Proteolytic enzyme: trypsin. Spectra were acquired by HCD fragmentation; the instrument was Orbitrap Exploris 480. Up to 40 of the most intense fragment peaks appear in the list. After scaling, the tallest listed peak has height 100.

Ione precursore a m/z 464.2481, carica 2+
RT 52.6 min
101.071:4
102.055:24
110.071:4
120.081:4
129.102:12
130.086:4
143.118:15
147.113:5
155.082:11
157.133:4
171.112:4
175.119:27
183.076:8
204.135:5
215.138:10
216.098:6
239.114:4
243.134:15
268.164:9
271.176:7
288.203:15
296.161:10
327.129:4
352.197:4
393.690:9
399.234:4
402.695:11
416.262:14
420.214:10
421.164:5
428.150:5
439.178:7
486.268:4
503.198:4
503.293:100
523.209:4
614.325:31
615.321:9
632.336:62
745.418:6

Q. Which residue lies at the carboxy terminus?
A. R, that is, arginine.

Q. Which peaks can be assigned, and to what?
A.
imm. Q 101.071
imm. E 102.055
a2 155.082
y1 175.119
b2 183.076
LE-CO internal 215.138
SQ internal 216.098
LE internal 243.134
a3 268.164
y2-NH3 271.176
y2 288.203
b3 296.161
y3-NH3 399.234
y3 416.262
y4-NH3 486.268
y4 503.293
y5-H2O 614.325
y5 632.336
y6 745.418

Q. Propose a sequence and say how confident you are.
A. [Gln->pyro-Glu]-QALESQLR
Confidence: 99%

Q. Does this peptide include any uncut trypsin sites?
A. Zero.